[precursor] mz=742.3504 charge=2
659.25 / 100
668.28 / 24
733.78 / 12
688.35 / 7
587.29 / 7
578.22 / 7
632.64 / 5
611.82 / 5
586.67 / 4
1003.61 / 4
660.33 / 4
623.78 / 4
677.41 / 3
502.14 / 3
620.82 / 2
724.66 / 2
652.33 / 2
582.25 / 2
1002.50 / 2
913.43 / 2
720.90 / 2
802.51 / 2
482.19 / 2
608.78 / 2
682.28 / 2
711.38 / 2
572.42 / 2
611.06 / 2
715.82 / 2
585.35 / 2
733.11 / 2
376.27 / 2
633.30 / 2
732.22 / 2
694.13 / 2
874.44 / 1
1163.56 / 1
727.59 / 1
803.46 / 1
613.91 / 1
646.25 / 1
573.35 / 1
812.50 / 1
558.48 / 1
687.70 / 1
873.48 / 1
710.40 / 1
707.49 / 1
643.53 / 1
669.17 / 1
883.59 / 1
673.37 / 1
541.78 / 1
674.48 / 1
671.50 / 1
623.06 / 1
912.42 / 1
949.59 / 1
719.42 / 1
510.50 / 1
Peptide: (+229.16)-GVSVTEAEC(+57.02)TAM (confidence 0.85)
Modifications: a TMT 6/10/11-plex tag on the N-terminus and carbamidomethylation on C9
Calculated monoisotopic mass: 1482.6897 Da
Intensity explained: 1%
Source protein: RCG20363, isoform CRA_a (Mtarc1, A6JGP5)
Precursor neutral mass: 1482.686 Da
Specificity: one end was not made by the enzyme
Order not shown by the fragments: G1-E8, C9-M12
Labelled peaks: b_8 = 1002.50

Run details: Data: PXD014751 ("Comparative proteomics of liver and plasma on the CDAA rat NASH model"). Species of origin: Rattus norvegicus. Sample details: strain: Han Wistar (RjHan:WI); time: 12 weeks on diet; diet: CDAA and CSAA animals mixed in one TMT plex. Proteolytic enzyme: trypsin. Tandem mass spectra were obtained on Orbitrap Fusion Lumos by means of CID fragmentation. MS2 resolution: low (0.5 m/z tolerance).